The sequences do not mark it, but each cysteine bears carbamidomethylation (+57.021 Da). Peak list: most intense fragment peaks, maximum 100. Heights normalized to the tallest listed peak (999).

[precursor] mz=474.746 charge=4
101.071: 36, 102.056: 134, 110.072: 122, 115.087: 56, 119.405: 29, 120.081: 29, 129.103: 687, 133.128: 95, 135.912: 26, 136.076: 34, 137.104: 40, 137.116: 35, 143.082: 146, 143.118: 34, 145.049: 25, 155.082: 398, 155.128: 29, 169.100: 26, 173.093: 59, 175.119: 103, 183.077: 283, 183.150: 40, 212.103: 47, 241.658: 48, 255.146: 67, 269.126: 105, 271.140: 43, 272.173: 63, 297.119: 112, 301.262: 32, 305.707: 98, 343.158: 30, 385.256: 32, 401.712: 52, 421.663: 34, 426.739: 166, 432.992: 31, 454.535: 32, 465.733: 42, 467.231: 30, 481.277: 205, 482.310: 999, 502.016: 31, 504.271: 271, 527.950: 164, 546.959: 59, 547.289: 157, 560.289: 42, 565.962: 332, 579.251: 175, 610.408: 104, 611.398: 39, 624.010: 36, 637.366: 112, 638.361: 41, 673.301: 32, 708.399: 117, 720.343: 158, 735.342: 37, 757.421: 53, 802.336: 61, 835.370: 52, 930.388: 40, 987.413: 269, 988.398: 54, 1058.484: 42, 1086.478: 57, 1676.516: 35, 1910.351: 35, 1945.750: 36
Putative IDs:
  EAGGASREENGEVKPLPR (99%)
PTMs: none; Elemental formula: C78H130N26O29; Calculated mass: 1894.9497 Da; Share of listed intensity explained: 40%; Bonds covered: 9 of 17; Source protein: Lysine-specific demethylase RSBN1L (RSBN1L, Q6PCB5); Location: 178-195; Order not fixed by the main ion series: E1-A2, S6-V13
What each peak is:
102.056	a1
173.093	a2
175.119	y1
183.077	b2-18
241.658	y4^2
255.146	y2-17
272.173	y2
297.119	b4-18
305.707	y5^2
385.256	y3
482.310	y4
504.271	y13^3
527.950	y14^3
546.959	y15^3
565.962	y16^3
610.408	y5

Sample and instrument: Taxon: Homo sapiens. Sample details: material: cultured cells; method: SILAC triplex (light, medium, heavy), Q Exactive HCD DDA; mixed cell types: embryonic stem cells, embryonic stem cell-derived MSC, bone marrow-derived MSC; extract: nuclear protein fraction; fraction: 3. Proteolysis was carried out with trypsin. Tandem mass spectra were obtained by HCD.